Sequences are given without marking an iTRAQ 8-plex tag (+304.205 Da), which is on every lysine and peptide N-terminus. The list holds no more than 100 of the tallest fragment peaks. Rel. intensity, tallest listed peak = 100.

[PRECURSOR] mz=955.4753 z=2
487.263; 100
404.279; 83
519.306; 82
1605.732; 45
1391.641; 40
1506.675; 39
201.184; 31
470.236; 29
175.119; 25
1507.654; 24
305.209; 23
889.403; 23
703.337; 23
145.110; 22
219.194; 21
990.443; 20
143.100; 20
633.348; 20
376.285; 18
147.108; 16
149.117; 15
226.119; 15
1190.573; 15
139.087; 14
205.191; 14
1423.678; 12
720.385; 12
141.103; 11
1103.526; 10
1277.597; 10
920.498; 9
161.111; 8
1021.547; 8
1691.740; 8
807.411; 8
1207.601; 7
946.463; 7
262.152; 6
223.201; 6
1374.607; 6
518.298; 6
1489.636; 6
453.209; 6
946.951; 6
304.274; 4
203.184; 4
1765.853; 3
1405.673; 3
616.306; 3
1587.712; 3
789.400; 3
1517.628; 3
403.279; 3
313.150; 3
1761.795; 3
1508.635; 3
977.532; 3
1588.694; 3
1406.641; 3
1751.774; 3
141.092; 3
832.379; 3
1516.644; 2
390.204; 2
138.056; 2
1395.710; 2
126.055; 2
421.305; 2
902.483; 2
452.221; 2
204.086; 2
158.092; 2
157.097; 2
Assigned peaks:
175.119	y(1) +R
262.152	y(2) +S
390.204	y(3) +Q
487.263	y(4) +P
616.306	y(5) +E
703.337	y(6) +S
832.379	y(7) +E
889.403	y(8) +G
990.443	y(9) +T
1103.526	y(10) +L
1190.573	y(11) +S
1277.597	y(12) +S
1391.641	y(13) +N
1506.675	y(14) +D
404.279	b(1) +V
519.306	b(2) +D
633.348	b(3) +N
720.385	b(4) +S
807.411	b(5) +S
920.498	b(6) +L
1021.547	b(7) +T
1207.601	b(9) +GE
1423.678	b(11) +SE
158.092	y(1)-NH3
470.236	y(4)-NH3
1374.607	y(13)-NH3
1489.636	y(14)-NH3
789.400	b(5)-H2O
902.483	b(6)-H2O
1405.673	b(11)-H2O
1406.641	b(11)-NH3
376.285	a(1)
946.463	precursor-H2O^2+
946.951	precursor-NH3^2+
226.119	int. PQ
313.150	int. PQS
Assignment: VDNSSLTGESEPQSR
Probability correct: 99%
Other contenders: none
Modified residues: only the fixed ones | Monoisotopic mass: 1908.9332 Da | Intensity explained: 66% | Bonds covered: 14 of 14 | From protein: Sodium/potassium-transporting ATPase subunit alpha (A0A3Q1G984) | Protein's organism: Acanthochromis polyacanthus | Observed mass: 1908.936 Da | Order not fixed by the main ion series: none

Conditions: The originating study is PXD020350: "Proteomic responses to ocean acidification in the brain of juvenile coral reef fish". Biological source: Acanthochromis polyacanthus. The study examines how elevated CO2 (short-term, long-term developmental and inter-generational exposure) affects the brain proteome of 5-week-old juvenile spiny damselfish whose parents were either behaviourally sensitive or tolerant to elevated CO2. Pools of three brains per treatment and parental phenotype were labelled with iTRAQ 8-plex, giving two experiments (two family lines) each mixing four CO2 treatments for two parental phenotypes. The sample: material: whole brain; time: juvenile, 5 weeks old; extract: protein, tryptic peptides, SCX fractionated; mixed channels: control and elevated CO2 (short-term, long-term, inter-generational) for sensitive and tolerant parental phenotypes. Cleaved with trypsin. Measured on Q Exactive HF.